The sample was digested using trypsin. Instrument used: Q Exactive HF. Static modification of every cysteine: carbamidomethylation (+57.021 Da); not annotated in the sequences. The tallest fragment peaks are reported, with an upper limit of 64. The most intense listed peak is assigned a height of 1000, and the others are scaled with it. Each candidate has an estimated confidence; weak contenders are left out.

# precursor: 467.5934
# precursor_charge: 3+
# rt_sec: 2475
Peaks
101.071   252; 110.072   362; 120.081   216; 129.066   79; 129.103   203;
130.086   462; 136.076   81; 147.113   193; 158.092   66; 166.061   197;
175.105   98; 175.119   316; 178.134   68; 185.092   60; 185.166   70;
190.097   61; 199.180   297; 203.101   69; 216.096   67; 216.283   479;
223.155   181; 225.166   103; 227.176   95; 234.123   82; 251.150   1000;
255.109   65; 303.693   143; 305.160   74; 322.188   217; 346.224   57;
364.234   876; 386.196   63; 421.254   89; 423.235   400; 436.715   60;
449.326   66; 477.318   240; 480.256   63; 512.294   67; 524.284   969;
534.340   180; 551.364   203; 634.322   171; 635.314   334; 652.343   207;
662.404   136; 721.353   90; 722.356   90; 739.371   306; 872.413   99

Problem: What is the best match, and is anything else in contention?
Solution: LHLIGQSQTTFR - near certain, 99%

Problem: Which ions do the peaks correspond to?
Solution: immonium Q = 101.071 | immonium H = 110.072 | immonium F = 120.081 | y1-NH3 = 158.092 | y1 = 175.119 | internal TT-H2O = 185.092 | internal LI-CO = 199.180 | internal TT = 203.101 | internal QS = 216.096 | a2 = 223.155 | internal LI = 227.176 | b2 = 251.150 | y2-NH3 = 305.160 | y2 = 322.188 | b3-H2O = 346.224 | b3 = 364.234 | internal HLIG = 421.254 | y3 = 423.235 | a4 = 449.326 | b4 = 477.318 | y4 = 524.284 | b5 = 534.340 | y5-H2O = 634.322 | y5-NH3 = 635.314 | y5 = 652.343 | b6 = 662.404 | y6-H2O = 721.353 | y6-NH3 = 722.356 | y6 = 739.371

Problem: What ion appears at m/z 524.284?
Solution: That peak, m/z 524.284, is y4: the last 4 residues (TTFR), charge 1+.

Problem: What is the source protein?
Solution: Septation ring formation regulator EzrA (ezrA, Q8DTQ3), residues 59 to 70.

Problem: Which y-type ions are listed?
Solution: y1, y2, y3, y4, y5 and y6.

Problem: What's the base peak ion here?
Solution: That's b2 at m/z 251.150, in other words the first 2 residues (LH), charge 1+.